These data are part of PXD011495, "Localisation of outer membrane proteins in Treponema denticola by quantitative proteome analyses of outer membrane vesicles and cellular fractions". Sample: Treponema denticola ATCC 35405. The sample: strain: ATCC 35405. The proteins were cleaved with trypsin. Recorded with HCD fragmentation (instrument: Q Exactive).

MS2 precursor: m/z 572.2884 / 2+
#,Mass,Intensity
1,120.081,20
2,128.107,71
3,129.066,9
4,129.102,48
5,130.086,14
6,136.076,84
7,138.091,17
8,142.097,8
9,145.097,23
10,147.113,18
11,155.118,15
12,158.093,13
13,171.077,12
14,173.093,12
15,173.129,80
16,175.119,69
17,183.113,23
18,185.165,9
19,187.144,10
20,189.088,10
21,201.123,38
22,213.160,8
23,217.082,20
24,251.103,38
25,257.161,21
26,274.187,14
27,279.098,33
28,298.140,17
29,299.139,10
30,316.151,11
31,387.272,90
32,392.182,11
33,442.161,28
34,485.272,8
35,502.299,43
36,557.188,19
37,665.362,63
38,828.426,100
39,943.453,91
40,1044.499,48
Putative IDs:
1) VTDYYDIVR (confidence 99%)
Formula: C52H78N12O17 | Mass error: +1.3 ppm | Bonds covered: 8 of 8 | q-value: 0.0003 | Protein match: CRISPR-associated protein Cas2 (TDE_2047, Q73L19) | Species: Treponema denticola | Observed mass: 1142.562 Da
Interpreted peaks:
136.076 immonium Y
158.093 y1-NH3
173.129 a2
175.119 y1
183.113 b2-H2O
185.165 internal IV-CO
189.088 internal TD-CO
201.123 b2
213.160 internal IV
217.082 internal TD
251.103 internal DY-CO
257.161 y2-NH3
274.187 y2
279.098 internal DY
298.140 b3-H2O
316.151 b3
387.272 y3
392.182 internal YDI
442.161 internal DYY
485.272 y4-NH3
502.299 y4
557.188 internal DYYD
665.362 y5
828.426 y6
943.453 y7
1044.499 y8